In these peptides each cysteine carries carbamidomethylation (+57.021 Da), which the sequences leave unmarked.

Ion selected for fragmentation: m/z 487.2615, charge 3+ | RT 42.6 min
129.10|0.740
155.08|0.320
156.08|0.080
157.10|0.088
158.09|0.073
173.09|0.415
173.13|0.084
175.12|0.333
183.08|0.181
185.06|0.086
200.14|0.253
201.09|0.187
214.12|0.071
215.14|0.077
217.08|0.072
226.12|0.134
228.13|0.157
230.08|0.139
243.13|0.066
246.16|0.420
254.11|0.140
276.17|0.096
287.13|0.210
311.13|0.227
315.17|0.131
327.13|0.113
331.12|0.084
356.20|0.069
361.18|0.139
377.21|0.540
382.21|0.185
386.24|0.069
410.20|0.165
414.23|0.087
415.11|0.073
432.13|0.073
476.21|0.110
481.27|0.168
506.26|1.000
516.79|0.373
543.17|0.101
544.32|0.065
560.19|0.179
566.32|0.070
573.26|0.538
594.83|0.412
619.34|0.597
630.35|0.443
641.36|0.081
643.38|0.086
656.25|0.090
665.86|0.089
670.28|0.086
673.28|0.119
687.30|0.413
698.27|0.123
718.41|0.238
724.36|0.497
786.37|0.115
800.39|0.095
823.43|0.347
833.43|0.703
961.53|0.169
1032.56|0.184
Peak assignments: 175.12: y1 +R; 276.17: y2 +T; 377.21: y3 +T; 506.26: y4 +E; 619.34: y5 +L; 718.41: y6 +V; 833.43: y7 +D; 961.53: y8 +K; 481.27: y8^2; 1032.56: y9 +A; 516.79: y9^2; 566.32: y10^2 +V; 594.83: y11^2 +G; 630.35: y12^2 +A; 665.86: y13^2 +A; 201.09: b2 +EA; 158.09: y1-NH3; 183.08: b2-H2O; 254.11: b3-H2O; 311.13: b4-H2O; 410.20: b5-H2O; 724.36: b8-H2O; 823.43: b9-H2O; 173.09: a2; 129.10: GV-CO internal; 157.10: GV internal; 200.14: AK internal; 215.14: LE-CO internal; 228.13: AGV internal; 243.13: LE internal; 315.17: AKD internal; 414.23: VAKD internal
Top candidate: EAAGVAKDVLETTR
ID confidence: very high
Runners-up: none
Elemental formula: C61H106N18O23; Theoretical neutral mass: 1458.7678 Da; Matched intensity: 67%; Cleavages seen: 13 of 13; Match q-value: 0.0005; From protein: A-type ATP synthase subunit I (atpI, A0A060HN12); Position in protein: 273-286; Protein's organism: Nitrososphaera viennensis
Probable co-eluting peptide: DNSDQIVNPDDAR (3+, m/z 486.88): 230.08: b2; 246.16: y2; 361.18: y3; 432.13: b4; 476.21: y4; 560.19: b5; 573.26: y5; 673.28: b6; 687.30: y6; 786.37: y7

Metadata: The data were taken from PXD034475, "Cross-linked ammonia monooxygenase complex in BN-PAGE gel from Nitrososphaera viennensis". organism=Nitrososphaera viennensis EN76. Sample details: strain: EN76; material: membrane protein complex (ammonia monooxygenase band); treatment: DSSO cross-linking; medium: freshwater medium with ammonium chloride and pyruvate, continuous culture; extract: DDM membrane extract, BN-PAGE band 7. Proteolysis was carried out with trypsin. Data were collected with HCD fragmentation on Q Exactive HF.